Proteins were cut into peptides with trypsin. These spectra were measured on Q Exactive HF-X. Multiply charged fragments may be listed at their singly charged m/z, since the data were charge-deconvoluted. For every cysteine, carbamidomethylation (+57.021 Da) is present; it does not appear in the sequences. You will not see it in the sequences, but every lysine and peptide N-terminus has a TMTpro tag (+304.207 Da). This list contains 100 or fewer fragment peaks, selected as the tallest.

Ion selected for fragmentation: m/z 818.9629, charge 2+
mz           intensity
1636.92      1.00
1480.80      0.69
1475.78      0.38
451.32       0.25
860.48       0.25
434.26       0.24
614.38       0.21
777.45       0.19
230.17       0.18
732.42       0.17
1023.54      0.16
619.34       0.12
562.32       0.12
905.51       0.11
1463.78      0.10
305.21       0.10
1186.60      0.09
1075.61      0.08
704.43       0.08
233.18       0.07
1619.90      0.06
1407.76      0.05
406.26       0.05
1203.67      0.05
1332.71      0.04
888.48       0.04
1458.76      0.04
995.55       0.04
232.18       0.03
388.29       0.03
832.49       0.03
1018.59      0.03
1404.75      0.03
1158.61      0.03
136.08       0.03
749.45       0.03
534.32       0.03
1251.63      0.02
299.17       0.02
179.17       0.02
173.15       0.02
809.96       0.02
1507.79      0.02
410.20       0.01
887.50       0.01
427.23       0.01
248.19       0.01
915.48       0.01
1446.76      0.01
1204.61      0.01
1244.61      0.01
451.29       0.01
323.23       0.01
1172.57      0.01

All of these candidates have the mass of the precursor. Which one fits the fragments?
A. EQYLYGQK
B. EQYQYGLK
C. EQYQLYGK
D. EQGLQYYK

Final answer: D, EQGLQYYK.

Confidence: confident, 99%
Ions assigned:
imm. Y: 136.08
internal QGL: 299.17
whole tag: 305.21
a1: 406.26
internal QGLQ: 427.23
b1: 434.26
y1: 451.32
a2: 534.32
b2: 562.32
y2: 614.38
b3: 619.34
a4: 704.43
b4: 732.42
y3: 777.45
parent-H2O++: 809.96
a5: 832.49
b5: 860.48
y4-H2O: 887.50
y4-NH3: 888.48
y4: 905.51
a6: 995.55
y5: 1018.59
b6: 1023.54
y6: 1075.61
a7: 1158.61
b7: 1186.60
y7: 1203.67
parent: 1636.92